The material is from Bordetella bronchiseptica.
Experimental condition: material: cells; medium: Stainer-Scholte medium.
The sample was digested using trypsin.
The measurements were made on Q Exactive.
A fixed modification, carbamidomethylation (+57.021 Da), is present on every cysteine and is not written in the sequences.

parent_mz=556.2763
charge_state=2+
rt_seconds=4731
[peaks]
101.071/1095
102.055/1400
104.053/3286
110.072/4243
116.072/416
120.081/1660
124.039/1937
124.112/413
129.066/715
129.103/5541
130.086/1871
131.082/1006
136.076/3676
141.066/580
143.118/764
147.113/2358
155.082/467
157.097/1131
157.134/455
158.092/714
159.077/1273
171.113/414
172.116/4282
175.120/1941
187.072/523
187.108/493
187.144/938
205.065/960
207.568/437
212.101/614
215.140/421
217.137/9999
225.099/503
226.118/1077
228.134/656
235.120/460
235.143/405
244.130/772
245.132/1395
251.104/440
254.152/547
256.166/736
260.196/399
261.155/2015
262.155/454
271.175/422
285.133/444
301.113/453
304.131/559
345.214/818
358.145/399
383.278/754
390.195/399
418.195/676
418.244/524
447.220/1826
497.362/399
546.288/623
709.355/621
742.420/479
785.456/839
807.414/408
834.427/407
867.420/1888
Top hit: MIASYVGENK
Posterior probability: 0.99
Mods: none
Elemental formula: C48H78N12O16S
Calculated mass: 1110.5379 Da
Mass error: +0.1 ppm
Bonds covered: 7 of 9
Fragment matches: 147.113: y1 | 261.155: y2 | 390.195: y3 | 447.220: y4 | 546.288: y5 | 709.355: y6 | 867.420: y8 | 245.132: b2 | 129.103: y1-18 | 130.086: y1-17 | 244.130: y2-17 | 217.137: a2 | 301.113: int. GEN | 102.055: imm(E) | 104.053: imm(M) | 136.076: imm(Y)